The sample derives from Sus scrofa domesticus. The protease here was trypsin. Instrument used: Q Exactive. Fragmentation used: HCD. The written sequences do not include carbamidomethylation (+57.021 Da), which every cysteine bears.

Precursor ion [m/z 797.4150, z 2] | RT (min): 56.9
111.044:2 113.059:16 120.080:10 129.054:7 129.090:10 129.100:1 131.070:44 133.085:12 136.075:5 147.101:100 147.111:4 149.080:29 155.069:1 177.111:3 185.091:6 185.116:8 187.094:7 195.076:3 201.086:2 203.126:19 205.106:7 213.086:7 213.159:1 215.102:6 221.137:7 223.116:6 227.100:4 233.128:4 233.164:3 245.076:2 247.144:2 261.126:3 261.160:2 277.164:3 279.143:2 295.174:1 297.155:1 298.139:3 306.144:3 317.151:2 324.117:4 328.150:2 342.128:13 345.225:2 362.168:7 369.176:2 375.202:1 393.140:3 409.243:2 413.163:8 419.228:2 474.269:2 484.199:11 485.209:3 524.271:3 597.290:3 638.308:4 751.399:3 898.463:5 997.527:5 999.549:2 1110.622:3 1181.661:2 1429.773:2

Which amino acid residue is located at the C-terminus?
K (lysine).

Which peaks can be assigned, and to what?
y1 +K	147.11
y3 +YV	409.24
y4 +D	524.27
y5 +N	638.31
y6 +I	751.40
y7 +F	898.46
y8 +V	997.53
y9 +I	1110.62
y10 +A	1181.66
b2 +DP	213.09
b3 +E	342.13
b4 +A	413.16
b5 +A	484.20
b6 +I	597.29
y1-H2O	129.10
b2-H2O	195.08
b3-H2O	324.12
a2	185.09
int. PEA	298.14
int. PEAA	369.18
int. FIN	375.20
int. NDY	393.14
int. VFIN	474.27
immonium F	120.08
immonium Y	136.08

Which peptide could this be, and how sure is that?
* DPEAAIVFINDYVK | firm

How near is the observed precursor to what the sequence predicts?
Taking 797.4116 as the calculated m/z, the error equals +4.3 ppm.

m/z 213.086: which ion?
m/z 213.086 is due to b2, that is, the first 2 residues (DP), charge 1+.